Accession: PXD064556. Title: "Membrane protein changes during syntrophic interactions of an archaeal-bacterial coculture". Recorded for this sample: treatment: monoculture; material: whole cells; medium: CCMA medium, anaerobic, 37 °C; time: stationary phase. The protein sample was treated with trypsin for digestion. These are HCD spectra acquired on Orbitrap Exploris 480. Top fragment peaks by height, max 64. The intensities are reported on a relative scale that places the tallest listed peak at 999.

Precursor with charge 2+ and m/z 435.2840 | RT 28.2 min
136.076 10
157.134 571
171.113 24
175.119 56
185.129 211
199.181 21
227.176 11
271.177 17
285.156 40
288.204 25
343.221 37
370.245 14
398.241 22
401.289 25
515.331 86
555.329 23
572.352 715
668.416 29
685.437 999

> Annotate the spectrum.
- 175.119: y1 +R
- 288.204: y2 +L
- 401.289: y3 +I
- 515.331: y4 +N
- 572.352: y5 +G
- 685.437: y6 +I
- 343.221: y6^2
- 185.129: b2 +AI
- 271.177: y2-17
- 555.329: y5-17
- 668.416: y6-17
- 157.134: a2
- 171.113: int(IG)
- 199.181: int(II-28)
- 227.176: int(II)
- 285.156: int(IGN)
- 398.241: int(IIGN)

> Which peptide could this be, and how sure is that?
{"AIIGNILR": "almost certain, 99%"}

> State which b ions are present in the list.
b2.